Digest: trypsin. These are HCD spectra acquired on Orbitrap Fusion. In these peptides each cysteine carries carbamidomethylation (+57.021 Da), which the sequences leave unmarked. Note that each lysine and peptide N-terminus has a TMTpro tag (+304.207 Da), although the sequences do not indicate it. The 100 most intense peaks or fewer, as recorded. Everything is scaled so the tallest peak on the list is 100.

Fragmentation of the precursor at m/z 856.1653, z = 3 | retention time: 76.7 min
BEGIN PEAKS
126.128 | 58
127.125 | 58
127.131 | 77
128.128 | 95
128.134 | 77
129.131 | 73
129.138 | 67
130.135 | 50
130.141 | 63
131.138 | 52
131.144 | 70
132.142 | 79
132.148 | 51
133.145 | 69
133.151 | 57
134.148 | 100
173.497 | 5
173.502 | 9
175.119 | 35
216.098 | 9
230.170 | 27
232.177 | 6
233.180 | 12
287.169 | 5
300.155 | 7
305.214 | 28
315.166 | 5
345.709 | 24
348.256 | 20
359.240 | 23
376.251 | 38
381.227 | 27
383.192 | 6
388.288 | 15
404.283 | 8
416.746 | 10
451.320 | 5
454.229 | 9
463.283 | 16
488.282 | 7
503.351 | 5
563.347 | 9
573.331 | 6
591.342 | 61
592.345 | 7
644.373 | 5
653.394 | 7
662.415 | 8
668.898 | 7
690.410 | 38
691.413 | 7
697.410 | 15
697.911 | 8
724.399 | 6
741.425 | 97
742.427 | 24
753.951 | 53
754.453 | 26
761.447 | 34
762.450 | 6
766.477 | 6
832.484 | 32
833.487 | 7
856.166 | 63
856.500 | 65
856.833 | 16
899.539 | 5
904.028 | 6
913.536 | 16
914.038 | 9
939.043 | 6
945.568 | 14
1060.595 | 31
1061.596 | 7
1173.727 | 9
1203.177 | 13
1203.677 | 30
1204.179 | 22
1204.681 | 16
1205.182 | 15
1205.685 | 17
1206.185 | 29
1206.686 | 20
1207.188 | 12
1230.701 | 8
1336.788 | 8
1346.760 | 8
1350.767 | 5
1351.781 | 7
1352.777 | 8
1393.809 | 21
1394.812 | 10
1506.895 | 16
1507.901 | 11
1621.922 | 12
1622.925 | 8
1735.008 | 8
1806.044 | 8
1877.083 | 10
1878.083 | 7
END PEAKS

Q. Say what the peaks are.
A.
reporter: 126.128
reporter: 127.125
reporter: 127.131
reporter: 128.128
reporter: 128.134
reporter: 129.131
reporter: 129.138
reporter: 130.135
reporter: 130.141
reporter: 131.138
reporter: 131.144
reporter: 132.142
reporter: 132.148
reporter: 133.145
reporter: 133.151
reporter: 134.148
y1: 175.119
cleaved tag: 305.214
y6++: 416.746
y4-H2O: 573.331
y4: 591.342
y4 13C: 592.345
b7++: 697.410
b7++ 13C: 697.911
b8++: 753.951
b8++ 13C: 754.453
y6: 832.484
y6 13C: 833.487
p+++: 856.166
p+++ 13C: 856.500
p+++ 13C2: 856.833
y7: 945.568
y8: 1060.595
y8 13C: 1061.596
b7: 1393.809
b7 13C: 1394.812
b8: 1506.895
b8 13C: 1507.901
b9: 1621.922
b9 13C: 1622.925
b10: 1735.008

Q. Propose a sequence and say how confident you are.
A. MISKPNNLDIQLM[+15.9949]RLR
Confidence in the match: confident
Lower-ranked matches: none in contention